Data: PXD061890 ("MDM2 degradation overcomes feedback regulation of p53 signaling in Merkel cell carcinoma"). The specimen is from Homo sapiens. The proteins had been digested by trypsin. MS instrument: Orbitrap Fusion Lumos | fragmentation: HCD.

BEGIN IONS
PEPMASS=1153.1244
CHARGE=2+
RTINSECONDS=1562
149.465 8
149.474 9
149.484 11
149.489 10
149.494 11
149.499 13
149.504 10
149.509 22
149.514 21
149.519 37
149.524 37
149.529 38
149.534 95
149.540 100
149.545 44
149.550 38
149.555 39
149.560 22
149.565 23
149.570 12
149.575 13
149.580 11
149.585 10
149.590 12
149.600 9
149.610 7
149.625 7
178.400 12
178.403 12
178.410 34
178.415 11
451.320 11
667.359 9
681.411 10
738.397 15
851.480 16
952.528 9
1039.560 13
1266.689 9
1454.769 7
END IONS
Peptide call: [TMTpro]-SSSTALTTNVTEQTEK[TMTpro]
Confidence: very likely, 90%
Other contenders: -
Calculated mass: 2304.2306 Da
Intensity explained: 12%
Backbone bonds with an ion: 7 of 15
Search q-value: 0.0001
From protein: Protein ELYS (AHCTF1, Q8WYP5)
Position in protein: 1342-1357
Fragment assignments:
y1 +K[TMTpro] 451.320
y3 +TE 681.411
y6 +TEQ 1039.560
y10 1454.769
b4 667.359
b5 +A 738.397
b6 +L 851.480
b7 +T 952.528
b10 +TNV 1266.689